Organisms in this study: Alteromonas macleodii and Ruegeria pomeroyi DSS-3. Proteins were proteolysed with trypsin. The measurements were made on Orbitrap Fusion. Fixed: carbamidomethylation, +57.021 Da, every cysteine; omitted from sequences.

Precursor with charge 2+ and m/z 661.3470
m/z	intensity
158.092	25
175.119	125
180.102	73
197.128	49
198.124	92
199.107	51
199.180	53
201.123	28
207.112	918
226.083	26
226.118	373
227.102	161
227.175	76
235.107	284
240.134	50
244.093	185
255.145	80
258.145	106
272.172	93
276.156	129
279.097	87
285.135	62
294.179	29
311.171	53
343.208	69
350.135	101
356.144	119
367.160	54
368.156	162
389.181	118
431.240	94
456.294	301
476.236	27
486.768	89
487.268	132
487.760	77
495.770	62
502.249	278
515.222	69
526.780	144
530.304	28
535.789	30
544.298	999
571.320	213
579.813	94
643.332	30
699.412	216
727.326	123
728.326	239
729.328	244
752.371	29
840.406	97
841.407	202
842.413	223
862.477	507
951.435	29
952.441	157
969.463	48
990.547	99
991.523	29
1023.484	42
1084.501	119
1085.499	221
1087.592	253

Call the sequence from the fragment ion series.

For precursor m/z 661.3470 and charge 2+: neutral mass 1320.679 Da.

Series: y; read from: C-terminus; start: water plus a proton (19.018):
y1 175.119: +156.101 = R
y2 272.172: +97.053 = P
y3 343.208: +71.036 = A
y4 456.294: +113.086 = L/I
y5 571.320: +115.026 = D
y6 699.412: +128.092 = K
y7 862.477: +163.065 = Y
y9 1087.592: +225.115 = possibly P + Q
Mass difference, last y ion to MH+: 234.09 = possibly A + Y, or F + S, or H + P

The steps fix (234.09 Da)(225.115 Da)YKDLAPR, where a mass stands for residues that they leave open. L is written for L/I.

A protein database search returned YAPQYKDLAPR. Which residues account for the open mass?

234.09: YA, 234.100 by calculation
225.115: PQ, 225.111 by calculation
Total: 1320.683 Da calculated, 1320.679 Da from the precursor.

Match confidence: 99%
Labelled peaks: {"y1-NH3": 158.092, "y1": 175.119, "int. PQ-CO": 198.124, "a2": 207.112, "int. PQ": 226.118, "b2": 235.107, "y2-NH3": 255.145, "y2": 272.172, "y3": 343.208, "int. PQY": 389.181, "y4": 456.294, "y8-H2O++": 486.768, "y8++": 495.770, "y9-NH3++": 535.789, "y9++": 544.298, "y5": 571.320, "y10++": 579.813, "y6": 699.412, "y7": 862.477, "y9": 1087.592}